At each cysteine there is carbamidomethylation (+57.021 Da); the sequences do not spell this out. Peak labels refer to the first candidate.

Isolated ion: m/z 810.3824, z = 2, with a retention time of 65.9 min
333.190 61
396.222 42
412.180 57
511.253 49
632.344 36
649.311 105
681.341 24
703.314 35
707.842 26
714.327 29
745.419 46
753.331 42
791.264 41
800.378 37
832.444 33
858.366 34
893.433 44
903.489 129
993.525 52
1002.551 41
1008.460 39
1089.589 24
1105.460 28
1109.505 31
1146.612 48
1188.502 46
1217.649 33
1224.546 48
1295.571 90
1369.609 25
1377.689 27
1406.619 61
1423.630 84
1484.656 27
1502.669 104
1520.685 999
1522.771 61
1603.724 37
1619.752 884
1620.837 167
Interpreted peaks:
mz,ion
1520.685,y(13)
1619.752,prec
649.311,y(5)
1502.669,y(13)-H2O
1295.571,y(11)
1423.630,y(12)
1406.619,y(12)-NH3
333.190,y(2)
412.180,internal PQAD
511.253,b(5)
1224.546,y(10)
1188.502,b(11)
893.433,y(7)
396.222,b(4)
1008.460,y(8)
703.314,y(12)-H2O++
858.366,b(8)
1109.505,y(9)
Best hit: VPQADTDMICGVWK [secure, 99%]
Calculated mass: 1618.7483 Da
Backbone bonds with an ion: 11 of 13
Precursor neutral mass: 1618.750 Da
Residues the ladder does not order: C10-G11, W13-K14
Another precursor seems to contribute: EICAGSVASLQESIR (2+), giving y(6) 745.419, y(8) 903.489, y(9) 1002.551, y(10) 1089.589, y(11) 1146.612, y(12) 1217.649

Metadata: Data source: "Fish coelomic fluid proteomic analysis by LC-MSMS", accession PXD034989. Enzymatic digestion was performed using trypsin. Instrument for these spectra: timsTOF Pro.